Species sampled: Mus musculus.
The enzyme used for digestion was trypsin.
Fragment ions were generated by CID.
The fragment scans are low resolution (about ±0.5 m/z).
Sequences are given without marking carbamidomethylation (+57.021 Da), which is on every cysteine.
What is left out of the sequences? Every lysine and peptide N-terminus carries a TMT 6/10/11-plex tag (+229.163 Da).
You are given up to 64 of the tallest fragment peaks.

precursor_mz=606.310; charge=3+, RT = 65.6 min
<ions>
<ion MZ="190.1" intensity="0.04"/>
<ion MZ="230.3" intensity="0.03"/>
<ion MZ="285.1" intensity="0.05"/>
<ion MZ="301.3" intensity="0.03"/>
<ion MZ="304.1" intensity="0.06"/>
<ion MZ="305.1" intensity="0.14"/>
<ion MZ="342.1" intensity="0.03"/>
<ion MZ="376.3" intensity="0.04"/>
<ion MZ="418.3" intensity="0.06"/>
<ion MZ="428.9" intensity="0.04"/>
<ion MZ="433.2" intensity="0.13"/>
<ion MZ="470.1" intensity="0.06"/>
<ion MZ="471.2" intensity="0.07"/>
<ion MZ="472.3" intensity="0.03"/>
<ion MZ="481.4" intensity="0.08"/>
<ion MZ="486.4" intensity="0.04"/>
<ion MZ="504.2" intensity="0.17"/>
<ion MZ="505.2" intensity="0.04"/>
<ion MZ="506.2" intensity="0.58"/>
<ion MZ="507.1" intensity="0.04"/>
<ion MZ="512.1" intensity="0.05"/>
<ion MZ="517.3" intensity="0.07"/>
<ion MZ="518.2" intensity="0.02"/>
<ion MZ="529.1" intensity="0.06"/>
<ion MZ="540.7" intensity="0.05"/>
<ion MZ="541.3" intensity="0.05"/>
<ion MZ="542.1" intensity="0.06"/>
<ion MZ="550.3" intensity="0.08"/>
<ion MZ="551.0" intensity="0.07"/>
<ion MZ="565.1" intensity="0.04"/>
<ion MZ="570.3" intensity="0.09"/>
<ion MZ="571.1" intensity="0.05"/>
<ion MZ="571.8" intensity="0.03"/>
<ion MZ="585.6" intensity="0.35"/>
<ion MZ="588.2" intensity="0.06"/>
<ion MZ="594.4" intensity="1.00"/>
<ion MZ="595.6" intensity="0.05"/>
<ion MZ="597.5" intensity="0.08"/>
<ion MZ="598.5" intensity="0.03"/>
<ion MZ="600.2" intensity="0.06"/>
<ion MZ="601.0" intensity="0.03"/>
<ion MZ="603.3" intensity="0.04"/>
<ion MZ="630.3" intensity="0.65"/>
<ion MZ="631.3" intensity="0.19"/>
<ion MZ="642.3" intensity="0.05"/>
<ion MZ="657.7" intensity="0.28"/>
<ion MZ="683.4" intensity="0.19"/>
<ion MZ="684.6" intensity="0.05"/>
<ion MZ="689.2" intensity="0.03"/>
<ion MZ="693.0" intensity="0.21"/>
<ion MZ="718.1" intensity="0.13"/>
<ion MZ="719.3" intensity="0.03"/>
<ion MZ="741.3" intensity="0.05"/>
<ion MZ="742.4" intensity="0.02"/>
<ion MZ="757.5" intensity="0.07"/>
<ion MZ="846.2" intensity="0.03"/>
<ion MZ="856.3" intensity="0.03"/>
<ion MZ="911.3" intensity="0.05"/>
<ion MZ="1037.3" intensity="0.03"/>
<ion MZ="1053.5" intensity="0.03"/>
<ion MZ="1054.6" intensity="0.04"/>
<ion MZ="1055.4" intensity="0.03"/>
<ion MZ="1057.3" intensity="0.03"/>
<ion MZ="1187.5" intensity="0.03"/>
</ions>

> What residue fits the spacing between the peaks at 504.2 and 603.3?
The spacing of 99.1 matches valine (V), whose residue mass is 99.1.

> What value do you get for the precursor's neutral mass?
Using (m/z − 1.00728) × 3, the mass is 1815.908 Da.

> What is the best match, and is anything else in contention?
TSVLPEDQDVAEER
Posterior probability: 99%

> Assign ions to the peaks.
{"304.1": "y2 +ER", "433.2": "y3 +E", "504.2": "y4 +A", "603.3": "y5 +V", "481.4": "y8 2+ +DQD", "1187.5": "y10 +PE", "594.4": "y10 2+", "418.3": "b2 +TS", "517.3": "b3 +V", "630.3": "b4 +L", "550.3": "b8 2+", "657.7": "b10 2+ +DV", "693.0": "b11 2+ +A", "757.5": "b12 2+ +E", "505.2": "y4 isotope", "518.2": "b3 isotope", "631.3": "b4 isotope"}

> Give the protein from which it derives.
Phospholipid-transporting ATPase ABCA3 (Abca3, Q8R420), residues 1352 to 1365.